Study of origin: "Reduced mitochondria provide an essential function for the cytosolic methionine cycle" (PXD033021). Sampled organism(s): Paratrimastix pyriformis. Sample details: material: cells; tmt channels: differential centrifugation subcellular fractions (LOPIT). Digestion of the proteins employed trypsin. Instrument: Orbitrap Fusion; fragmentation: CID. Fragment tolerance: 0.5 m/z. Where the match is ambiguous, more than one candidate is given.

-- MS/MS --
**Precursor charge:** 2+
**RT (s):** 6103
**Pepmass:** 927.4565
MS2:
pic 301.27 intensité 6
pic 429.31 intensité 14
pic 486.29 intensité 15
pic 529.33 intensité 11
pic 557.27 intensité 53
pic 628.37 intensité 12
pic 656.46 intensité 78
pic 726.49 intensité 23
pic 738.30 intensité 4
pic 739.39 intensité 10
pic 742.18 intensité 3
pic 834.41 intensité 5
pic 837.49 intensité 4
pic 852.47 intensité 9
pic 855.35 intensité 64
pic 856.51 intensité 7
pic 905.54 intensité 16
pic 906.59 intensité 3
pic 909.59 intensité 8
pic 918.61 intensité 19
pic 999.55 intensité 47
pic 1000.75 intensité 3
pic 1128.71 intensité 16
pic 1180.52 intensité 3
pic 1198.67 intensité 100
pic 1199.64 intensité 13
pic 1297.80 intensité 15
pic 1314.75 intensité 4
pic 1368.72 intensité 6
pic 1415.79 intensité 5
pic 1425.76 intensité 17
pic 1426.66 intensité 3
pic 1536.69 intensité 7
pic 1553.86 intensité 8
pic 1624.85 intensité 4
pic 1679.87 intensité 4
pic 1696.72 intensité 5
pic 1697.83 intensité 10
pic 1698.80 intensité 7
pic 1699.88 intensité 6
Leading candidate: [TMT6plex]-AQGAVPMDEWTTYR (very high)
Chemical formula: C79[13C]4H125N20[15N]O25S | Calculated mass: 1852.8981 Da | Bond coverage: 10 of 13 | Precursor neutral mass: 1852.898 Da | Order not fixed by the main ion series: P6-D8, T12-Y13
Peaks accounted for: y5+ 726.49, y6+ 855.35, y9+ 1198.67, y11+ 1368.72, y12+ 1425.76, y13+ 1553.86, b1+ 301.27, b2+ 429.31, b3+ 486.29, b4+ 557.27, b5+ 656.46, b8+ 999.55, b9+ 1128.71, b10+ 1314.75, b11+ 1415.79, b13+ 1679.87, y6-H2O+ 837.49, y9-H2O+ 1180.52, y13-NH3+ 1536.69, a4+ 529.33, a5+ 628.37, y10+ or b10-NH3+ 1297.80, parent-H2O++ 918.61, b8+ isotope 1000.75, y9+ isotope 1199.64, y12+ isotope 1426.66